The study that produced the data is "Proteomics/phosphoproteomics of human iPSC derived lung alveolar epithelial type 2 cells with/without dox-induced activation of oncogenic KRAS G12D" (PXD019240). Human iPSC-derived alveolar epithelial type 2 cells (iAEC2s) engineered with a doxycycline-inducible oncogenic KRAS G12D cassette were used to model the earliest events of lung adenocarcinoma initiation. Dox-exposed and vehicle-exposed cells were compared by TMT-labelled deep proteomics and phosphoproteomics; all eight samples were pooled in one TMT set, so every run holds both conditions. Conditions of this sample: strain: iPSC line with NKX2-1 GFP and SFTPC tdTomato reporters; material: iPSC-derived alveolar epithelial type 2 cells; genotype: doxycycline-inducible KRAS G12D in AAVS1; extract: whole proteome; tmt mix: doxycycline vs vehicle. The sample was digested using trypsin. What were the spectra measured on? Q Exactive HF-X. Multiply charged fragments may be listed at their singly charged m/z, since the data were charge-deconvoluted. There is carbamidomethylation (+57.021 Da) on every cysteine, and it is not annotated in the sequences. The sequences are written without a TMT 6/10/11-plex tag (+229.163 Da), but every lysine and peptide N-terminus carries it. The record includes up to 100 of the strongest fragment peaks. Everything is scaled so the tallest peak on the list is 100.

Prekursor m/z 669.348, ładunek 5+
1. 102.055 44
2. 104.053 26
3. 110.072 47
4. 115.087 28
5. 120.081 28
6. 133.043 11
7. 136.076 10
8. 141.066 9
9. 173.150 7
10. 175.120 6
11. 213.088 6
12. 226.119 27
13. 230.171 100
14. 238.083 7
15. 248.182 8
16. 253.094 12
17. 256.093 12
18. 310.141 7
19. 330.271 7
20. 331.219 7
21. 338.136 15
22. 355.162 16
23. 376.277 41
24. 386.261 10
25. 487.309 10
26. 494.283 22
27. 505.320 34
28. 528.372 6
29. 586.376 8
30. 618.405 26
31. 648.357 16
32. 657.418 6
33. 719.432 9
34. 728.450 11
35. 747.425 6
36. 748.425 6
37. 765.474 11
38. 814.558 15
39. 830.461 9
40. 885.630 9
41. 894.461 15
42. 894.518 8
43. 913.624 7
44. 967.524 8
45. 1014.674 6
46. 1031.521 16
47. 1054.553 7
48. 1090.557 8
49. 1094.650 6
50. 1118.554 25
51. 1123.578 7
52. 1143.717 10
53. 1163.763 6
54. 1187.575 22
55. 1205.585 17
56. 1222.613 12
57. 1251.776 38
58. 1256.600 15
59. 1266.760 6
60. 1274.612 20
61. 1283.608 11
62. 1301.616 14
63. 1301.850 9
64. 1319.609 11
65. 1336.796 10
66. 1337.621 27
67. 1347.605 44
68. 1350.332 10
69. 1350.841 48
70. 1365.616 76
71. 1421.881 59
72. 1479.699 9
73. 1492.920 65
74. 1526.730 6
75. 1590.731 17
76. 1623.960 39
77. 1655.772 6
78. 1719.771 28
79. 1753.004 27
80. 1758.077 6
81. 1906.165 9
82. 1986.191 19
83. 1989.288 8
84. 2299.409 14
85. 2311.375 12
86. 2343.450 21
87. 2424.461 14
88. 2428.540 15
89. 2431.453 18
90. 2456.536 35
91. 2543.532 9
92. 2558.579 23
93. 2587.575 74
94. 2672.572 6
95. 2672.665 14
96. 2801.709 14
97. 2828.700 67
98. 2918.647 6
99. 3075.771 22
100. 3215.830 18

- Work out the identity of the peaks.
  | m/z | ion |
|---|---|
| 376.28 | y1 +K |
| 505.32 | y2 +E |
| 618.41 | y3 +L |
| 765.47 | y4 +F |
| 894.52 | y5 +E |
| 1251.78 | y6 +K |
| 1350.84 | y7 +V |
| 1421.88 | y8 +A |
| 1492.92 | y9 +A |
| 1623.96 | y10 +M |
| 1753.00 | y11 +E |
| 331.22 | b1 +T |
| 494.28 | b2 +Y |
| 648.36 | b4 +PG |
| 747.43 | b5 +V |
| 894.46 | b6 +M(+15.99) |
| 1031.52 | b7 +H |
| 1118.55 | b8 +S |
| 1205.59 | b9 +S |
| 1365.62 | b10 +C |
| 1590.73 | b12 +PQ |
| 1719.77 | b13 +E |
| 487.31 | y2-H2O |
| 830.46 | b6-CH4SO |
| 967.52 | b7-CH4SO |
| 1054.55 | b8-CH4SO |
| 1187.58 | b9-H2O |
| 1301.62 | b10-CH4SO |
| 1347.61 | b10-H2O |
| 1526.73 | b12-CH4SO |
| 1655.77 | b13-CH4SO |
| 719.43 | a5 |
| 1090.56 | a8 |
| 1337.62 | a10 |
| 226.12 | int PQ |
| 355.16 | int PQE |
| 528.37 | int AVK |
| 586.38 | int VKE |
| 657.42 | int AVKE |
| 102.06 | imm. E |
| 104.05 | imm. M |
| 110.07 | imm. H |
| 120.08 | imm. F |
| 133.04 | imm. C(cam) |
| 136.08 | imm. Y |
| 230.17 | intact tag |

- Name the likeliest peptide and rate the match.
  - TYPGVM(+15.99)HSSCPQEMAAVKEFLEK	99%

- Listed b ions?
  b1, b2, b4, b5, b6, b7, b8, b9, b10, b12 and b13.